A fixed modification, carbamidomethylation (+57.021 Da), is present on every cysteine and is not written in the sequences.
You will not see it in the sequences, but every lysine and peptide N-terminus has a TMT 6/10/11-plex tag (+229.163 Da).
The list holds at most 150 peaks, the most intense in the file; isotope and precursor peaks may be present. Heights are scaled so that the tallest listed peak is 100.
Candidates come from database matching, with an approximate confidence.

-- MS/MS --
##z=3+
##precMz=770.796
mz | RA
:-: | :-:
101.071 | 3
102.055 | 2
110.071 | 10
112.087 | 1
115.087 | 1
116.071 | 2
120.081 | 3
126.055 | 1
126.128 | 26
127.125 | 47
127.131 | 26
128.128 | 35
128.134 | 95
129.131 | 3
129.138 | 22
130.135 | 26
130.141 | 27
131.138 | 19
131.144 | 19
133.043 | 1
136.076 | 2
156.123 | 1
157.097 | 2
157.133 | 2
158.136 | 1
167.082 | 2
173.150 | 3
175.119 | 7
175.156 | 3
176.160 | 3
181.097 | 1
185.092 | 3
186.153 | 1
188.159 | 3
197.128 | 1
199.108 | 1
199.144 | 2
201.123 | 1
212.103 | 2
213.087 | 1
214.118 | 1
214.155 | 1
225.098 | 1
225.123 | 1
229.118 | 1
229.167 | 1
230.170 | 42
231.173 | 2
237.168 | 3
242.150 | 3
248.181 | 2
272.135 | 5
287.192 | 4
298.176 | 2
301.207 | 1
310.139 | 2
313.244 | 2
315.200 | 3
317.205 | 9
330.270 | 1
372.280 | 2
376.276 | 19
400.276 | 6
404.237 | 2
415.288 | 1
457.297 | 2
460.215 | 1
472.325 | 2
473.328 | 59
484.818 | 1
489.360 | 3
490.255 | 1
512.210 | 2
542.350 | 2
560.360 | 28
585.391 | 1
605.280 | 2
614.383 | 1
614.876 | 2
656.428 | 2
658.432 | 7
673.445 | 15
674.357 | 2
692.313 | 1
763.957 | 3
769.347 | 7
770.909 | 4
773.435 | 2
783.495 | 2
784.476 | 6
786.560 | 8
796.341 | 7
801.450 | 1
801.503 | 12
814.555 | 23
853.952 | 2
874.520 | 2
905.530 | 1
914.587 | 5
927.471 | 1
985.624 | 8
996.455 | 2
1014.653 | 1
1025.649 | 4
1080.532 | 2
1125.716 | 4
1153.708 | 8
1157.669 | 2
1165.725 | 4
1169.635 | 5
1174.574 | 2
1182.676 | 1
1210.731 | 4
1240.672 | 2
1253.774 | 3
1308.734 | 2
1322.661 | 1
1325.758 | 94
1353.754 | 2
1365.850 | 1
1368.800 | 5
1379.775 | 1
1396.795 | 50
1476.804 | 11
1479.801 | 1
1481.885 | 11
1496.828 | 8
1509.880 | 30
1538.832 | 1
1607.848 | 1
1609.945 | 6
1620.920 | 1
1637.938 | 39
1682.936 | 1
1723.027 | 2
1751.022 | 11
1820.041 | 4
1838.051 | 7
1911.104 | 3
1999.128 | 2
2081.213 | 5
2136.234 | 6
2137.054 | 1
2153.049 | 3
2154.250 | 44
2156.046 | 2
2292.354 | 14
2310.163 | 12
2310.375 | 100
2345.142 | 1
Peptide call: GLGKPGGQGDAIQLSPK, 99%
Modifications: only the fixed ones | Cleavages seen: 15 of 16 | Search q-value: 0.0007 | Measured neutral mass: 2309.366 Da | Residues whose order the peaks leave open: P5-G6
Identified fragments:
* 376.276 = y(1)
* 473.328 = y(2)
* 237.168 = y(2)++
* 560.360 = y(3)
* 673.445 = y(4)
* 801.503 = y(5)
* 914.587 = y(6)
* 985.624 = y(7)
* 1157.669 = y(9)
* 1496.828 = y(13)
* 1911.104 = y(15)
* 287.192 = b(1)
* 400.276 = b(2)
* 457.297 = b(3)
* 814.555 = b(4)
* 484.818 = b(6)++
* 1025.649 = b(7)
* 1153.708 = b(8)
* 1210.731 = b(9)
* 1325.758 = b(10)
* 1396.795 = b(11)
* 1509.880 = b(12)
* 1637.938 = b(13)
* 1751.022 = b(14)
* 1838.051 = b(15)
* 542.350 = y(3)-H2O
* 783.495 = y(5)-H2O
* 784.476 = y(5)-NH3
* 1479.801 = y(13)-NH3
* 1308.734 = b(10)-NH3
* 1379.775 = b(11)-NH3
* 1620.920 = b(13)-NH3
* 1820.041 = b(15)-H2O
* 372.280 = a(2)
* 786.560 = a(4)
* 1125.716 = a(8)
* 1368.800 = a(11)
* 1481.885 = a(12)
* 1609.945 = a(13)
* 1723.027 = a(14)
* 2310.375 = precursor
* 157.097 = internal-SP-CO
* 167.082 = internal-SP-H2O
* 185.092 = internal-SP
* 201.123 = internal-LS
* 212.103 = internal-PGG
* 214.155 = internal-IQ-CO
* 242.150 = internal-IQ
* 298.176 = internal-LSP
* 415.288 = internal-GK
* 512.210 = internal-PGGQGD
* 101.071 = immonium Q
* 230.170 = whole tag
* 126.128 = reporter ion
* 127.125 = reporter ion
* 127.131 = reporter ion
* 128.128 = reporter ion
* 128.134 = reporter ion
* 129.131 = reporter ion
* 129.138 = reporter ion
* 130.135 = reporter ion
* 130.141 = reporter ion
* 131.138 = reporter ion
* 131.144 = reporter ion
* 231.173 = whole tag isotope

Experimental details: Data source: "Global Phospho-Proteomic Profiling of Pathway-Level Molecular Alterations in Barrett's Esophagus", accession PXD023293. The biological material was derived from Homo sapiens. Recorded for this sample: material: esophageal biopsy; multiplexed: Barrett's esophagus, paired adjacent normal and non-Barrett's control biopsies. Cleaved with trypsin. The instrument was Q Exactive HF-X. The peak lists were processed by MaxQuant, which moves fragments of known charge to their 1+ m/z.